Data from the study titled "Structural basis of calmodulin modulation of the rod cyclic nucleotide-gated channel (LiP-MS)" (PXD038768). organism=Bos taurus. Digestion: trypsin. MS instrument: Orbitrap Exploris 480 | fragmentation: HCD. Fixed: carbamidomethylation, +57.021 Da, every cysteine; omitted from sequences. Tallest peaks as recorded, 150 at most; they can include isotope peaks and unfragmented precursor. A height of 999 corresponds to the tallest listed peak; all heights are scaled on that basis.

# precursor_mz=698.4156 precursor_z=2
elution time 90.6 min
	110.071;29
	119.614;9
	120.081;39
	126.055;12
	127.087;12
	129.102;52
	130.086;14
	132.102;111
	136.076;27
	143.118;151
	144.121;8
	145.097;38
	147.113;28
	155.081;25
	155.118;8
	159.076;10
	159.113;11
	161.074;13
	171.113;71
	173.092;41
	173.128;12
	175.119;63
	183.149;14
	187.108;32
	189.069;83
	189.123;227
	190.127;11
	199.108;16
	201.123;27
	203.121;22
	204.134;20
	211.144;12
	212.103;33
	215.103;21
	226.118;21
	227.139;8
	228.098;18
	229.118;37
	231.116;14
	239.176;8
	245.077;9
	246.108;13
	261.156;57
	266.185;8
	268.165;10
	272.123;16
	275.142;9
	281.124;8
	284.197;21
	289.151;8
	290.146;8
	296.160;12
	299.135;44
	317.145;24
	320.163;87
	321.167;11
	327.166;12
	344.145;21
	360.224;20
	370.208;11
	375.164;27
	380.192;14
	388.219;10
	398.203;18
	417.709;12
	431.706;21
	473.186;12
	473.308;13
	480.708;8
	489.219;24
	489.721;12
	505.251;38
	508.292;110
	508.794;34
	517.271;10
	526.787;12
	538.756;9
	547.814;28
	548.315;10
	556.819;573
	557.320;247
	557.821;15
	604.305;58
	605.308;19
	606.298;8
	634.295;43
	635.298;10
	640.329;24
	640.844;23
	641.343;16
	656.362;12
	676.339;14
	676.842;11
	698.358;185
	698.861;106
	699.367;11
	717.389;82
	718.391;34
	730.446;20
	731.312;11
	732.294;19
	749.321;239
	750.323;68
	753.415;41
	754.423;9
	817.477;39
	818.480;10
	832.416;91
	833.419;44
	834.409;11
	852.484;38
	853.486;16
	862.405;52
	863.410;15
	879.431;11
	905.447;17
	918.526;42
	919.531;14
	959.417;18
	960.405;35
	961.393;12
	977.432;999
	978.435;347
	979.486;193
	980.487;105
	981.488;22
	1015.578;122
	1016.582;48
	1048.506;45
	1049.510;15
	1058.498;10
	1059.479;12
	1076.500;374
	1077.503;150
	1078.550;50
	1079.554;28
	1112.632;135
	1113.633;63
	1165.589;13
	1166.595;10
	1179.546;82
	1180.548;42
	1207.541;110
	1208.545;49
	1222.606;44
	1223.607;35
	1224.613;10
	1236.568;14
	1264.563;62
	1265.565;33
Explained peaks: 556.819: y12++ | 557.320: y12++ 13C | 143.118: a2 | 1112.632: y12 | 1015.578: y11 | 508.292: y11++ | 171.113: b2 | 1113.633: y12 13C | 261.156: y3 | 129.102: y1-H2O | 1016.582: y11 13C | 918.526: y10 | 817.477: y9 | 508.794: y11++ 13C | 187.108: y2-NH3 | 547.814: y12-H2O++ | 147.113: y1 | 284.197: b3 | 204.134: y2 | 730.446: y8 | 360.224: y4 | 228.098: internal-TSG-H2O | 557.821: y12++ 13C2 | 919.531: y10 13C | 130.086: y1-NH3 | 473.308: y5 | 246.108: internal-TSG | 296.160: internal-PPT | 818.480: y9 13C | 548.315: y12-H2O++ 13C | 266.185: b3-H2O | 144.121: a2 13C
First choice: GLLPPTSGTVLVGGK (firm)
Mods: none
Chemical formula: C63H110N16O19
Share of listed intensity explained: 26%
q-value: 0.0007
Neutral mass: 1394.817 Da